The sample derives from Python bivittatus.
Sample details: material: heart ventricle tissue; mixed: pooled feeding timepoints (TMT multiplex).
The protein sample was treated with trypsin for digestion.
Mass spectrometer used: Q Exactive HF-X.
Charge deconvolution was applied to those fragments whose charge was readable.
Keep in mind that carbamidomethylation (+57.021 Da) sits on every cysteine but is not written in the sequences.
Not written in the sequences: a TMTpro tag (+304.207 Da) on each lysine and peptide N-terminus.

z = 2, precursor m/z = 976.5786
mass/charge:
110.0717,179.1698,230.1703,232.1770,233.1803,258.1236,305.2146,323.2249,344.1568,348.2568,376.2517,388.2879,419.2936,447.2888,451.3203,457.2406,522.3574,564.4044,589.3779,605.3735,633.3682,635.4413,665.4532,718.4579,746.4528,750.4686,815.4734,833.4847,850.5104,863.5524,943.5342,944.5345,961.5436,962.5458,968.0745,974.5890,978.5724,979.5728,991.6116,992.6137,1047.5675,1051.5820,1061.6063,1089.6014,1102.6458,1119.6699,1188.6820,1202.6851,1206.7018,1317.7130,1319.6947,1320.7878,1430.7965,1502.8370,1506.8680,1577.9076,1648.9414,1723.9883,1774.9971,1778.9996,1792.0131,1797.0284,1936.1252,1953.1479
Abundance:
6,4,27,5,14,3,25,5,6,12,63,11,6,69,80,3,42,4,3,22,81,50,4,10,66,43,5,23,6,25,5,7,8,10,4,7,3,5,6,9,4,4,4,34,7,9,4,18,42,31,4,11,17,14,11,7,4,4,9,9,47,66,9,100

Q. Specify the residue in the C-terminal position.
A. K, that is, lysine.

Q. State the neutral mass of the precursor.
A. By the relation M = (m/z − 1.00728) × 2, M is 1951.143 Da.

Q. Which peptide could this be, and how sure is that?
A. AAWISQQIDLAK
Estimated confidence: 99%
Alternative assignments: nothing close

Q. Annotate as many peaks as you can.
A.
* 451.3203 = y1
* 522.3574 = y2
* 635.4413 = y3
* 750.4686 = y4
* 863.5524 = y5
* 991.6116 = y6
* 1119.6699 = y7
* 1206.7018 = y8
* 376.2517 = b1
* 447.2888 = b2
* 633.3682 = b3
* 746.4528 = b4
* 833.4847 = b5
* 961.5436 = b6
* 1089.6014 = b7
* 1202.6851 = b8
* 1317.7130 = b9
* 1430.7965 = b10
* 974.5890 = y6-NH3
* 1102.6458 = y7-NH3
* 1188.6820 = y8-H2O
* 815.4734 = b5-H2O
* 943.5342 = b6-H2O
* 348.2568 = a1
* 419.2936 = a2
* 605.3735 = a3
* 718.4579 = a4
* 1061.6063 = a7
* 258.1236 = internal AW
* 344.1568 = internal SQQ
* 457.2406 = internal ISQQ
* 305.2146 = cleaved tag

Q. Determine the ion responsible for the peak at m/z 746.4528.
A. The signal at m/z 746.4528 corresponds to b4, namely the first 4 residues (AAWI), charge 1+.

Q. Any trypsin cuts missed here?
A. Zero.

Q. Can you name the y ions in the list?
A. y1, y2, y3, y4, y5, y6, y7 and y8.

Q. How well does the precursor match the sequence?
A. Computed m/z 976.5767, giving +2.0 ppm error.